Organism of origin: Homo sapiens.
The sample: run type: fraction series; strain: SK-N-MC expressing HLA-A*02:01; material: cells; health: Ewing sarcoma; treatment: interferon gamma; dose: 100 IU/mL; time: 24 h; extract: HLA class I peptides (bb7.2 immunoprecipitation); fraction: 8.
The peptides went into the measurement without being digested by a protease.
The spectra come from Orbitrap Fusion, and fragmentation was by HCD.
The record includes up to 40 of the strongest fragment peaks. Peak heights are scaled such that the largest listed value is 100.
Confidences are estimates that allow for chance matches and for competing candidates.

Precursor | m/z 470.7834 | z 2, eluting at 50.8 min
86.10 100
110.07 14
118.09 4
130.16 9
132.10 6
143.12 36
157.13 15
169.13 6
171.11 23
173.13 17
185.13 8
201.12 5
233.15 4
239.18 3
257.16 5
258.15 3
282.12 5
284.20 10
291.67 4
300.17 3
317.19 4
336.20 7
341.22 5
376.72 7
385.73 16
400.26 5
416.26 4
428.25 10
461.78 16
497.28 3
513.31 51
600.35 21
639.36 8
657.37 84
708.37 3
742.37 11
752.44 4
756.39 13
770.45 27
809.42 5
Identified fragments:
y3 +RAA 317.19
y4 +V 416.26
y5 +P 513.31
y5^2 257.16
y6 +S 600.35
y7 +G 657.37
y8 +L 770.45
y8^2 385.73
b2 +GL 171.11
b3 +L 284.20
b4 +G 341.22
b5 +S 428.25
y3-NH3 300.17
y6-H2O^2 291.67
y7-H2O 639.36
y8-H2O 752.44
y8-H2O^2 376.72
a2 143.12
a5 400.26
parent-H2O^2 461.78
internal-LGS 258.15
Imm-L/I 86.10
First choice: GLLGSPVRAA
Match probability: 99%
PTMs: none | Error: +2.2 ppm | Backbone bonds with an ion: 6 of 9 | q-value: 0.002 | Observed mass: 939.552 Da